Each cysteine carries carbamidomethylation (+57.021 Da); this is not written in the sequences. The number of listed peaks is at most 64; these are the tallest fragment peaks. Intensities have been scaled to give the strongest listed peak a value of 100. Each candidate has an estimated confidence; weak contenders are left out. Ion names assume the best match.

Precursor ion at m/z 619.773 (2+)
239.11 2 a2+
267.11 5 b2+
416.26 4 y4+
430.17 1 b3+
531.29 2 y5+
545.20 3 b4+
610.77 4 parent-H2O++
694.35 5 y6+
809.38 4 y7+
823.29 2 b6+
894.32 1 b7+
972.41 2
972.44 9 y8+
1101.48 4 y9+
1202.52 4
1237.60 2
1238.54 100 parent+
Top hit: HEYDYDALGR (confidence 99%)
Monoisotopic mass: 1237.5364 Da; Share of listed intensity explained: 95%; Bonds covered: 7 of 9; Protein: YD repeat protein (Amuc_1143, B2UR84); Location: 1456-1465; Species: Akkermansia muciniphila; Measured neutral mass: 1237.531 Da; Stretches of unproven order: L8-R10

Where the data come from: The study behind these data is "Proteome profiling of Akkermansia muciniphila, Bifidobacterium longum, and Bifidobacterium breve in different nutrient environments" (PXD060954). The sample is from Akkermansia muciniphila ATCC BAA-835. Experimental condition: strain: ATCC BAA-835; treatment: monoculture; medium: BHI base medium; material: cell pellet; time: 24 h. Digestion was done with trypsin. Acquisition instrument: timsTOF Pro.